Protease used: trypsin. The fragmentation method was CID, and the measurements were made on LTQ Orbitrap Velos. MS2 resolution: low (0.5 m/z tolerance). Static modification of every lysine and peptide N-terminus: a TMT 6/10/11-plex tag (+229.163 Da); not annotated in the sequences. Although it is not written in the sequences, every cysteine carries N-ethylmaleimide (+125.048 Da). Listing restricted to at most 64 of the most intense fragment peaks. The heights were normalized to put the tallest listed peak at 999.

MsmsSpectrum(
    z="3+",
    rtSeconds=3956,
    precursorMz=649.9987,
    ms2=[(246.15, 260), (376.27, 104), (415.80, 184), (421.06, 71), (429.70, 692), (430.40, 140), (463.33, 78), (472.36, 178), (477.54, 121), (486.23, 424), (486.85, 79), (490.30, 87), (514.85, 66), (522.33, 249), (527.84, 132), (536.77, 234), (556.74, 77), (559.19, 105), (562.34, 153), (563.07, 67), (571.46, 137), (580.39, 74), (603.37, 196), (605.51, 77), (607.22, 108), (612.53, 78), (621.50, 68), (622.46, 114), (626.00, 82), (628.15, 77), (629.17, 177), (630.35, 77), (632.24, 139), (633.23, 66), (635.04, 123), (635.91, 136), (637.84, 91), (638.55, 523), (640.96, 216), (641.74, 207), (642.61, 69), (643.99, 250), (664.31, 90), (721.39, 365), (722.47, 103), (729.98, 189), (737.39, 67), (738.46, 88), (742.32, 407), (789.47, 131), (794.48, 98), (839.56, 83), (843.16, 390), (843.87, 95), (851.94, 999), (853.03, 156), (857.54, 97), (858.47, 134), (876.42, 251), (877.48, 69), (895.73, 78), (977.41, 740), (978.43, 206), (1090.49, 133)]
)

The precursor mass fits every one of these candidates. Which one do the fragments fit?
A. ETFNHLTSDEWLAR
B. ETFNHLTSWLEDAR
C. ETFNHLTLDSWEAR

B, i.e. ETFNHLTSWLEDAR. Matched b and y ions stand at 14 for A, 17 for B and 11 for C.

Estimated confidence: 0.99
Annotated peaks: 246.15 is y2, 429.70 is b5++, 486.23 is b6++, 490.30 is y4, 527.84 is b7-H2O++, 536.77 is b7++ or y9-H2O++, 571.46 is b8-H2O++, 580.39 is b8++, 603.37 is y5, 605.51 is y10-H2O++, 607.22 is b3, 643.99 is prec-H2O+++, 664.31 is b9-H2O++, 721.39 is b4, 722.47 is b4 isotope, 729.98 is b10++, 789.47 is y6, 794.48 is b11++, 843.16 is b12-H2O++, 851.94 is b12++, 858.47 is b5, 876.42 is y7, 877.48 is y7 isotope, 977.41 is y8, 978.43 is y8 isotope, 1090.49 is y9